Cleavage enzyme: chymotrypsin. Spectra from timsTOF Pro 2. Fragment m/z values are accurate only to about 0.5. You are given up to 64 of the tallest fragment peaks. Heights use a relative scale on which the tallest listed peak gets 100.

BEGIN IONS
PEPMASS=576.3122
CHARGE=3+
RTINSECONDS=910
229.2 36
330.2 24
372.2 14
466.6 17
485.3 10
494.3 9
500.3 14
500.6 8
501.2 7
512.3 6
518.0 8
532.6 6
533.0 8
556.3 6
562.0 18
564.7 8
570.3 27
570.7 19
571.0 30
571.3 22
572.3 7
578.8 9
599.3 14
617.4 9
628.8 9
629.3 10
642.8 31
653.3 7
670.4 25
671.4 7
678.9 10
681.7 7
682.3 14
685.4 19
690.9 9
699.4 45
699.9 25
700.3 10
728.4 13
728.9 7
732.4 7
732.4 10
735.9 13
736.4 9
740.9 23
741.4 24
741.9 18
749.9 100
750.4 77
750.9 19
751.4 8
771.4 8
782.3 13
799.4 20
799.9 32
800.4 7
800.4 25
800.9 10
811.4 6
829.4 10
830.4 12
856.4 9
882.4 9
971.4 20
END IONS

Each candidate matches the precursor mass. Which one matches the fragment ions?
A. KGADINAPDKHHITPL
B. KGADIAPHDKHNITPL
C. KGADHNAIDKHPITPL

Choice A (KGADINAPDKHHITPL). b and y ion matches: 14 for A, 12 for B and 9 for C.

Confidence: very high
Peak identities: y2 229.2, y3 330.2, b4 372.2, b5 485.3, precursor-H2O³⁺ 570.7, b6 599.3, b12²⁺ 642.8, b7-NH3 653.3, b7 670.4, b7 iso1 671.4, b13²⁺ 699.4, y13²⁺ 735.9, b14²⁺ 749.9, y14²⁺ 771.4, y15²⁺ 799.9, b9 882.4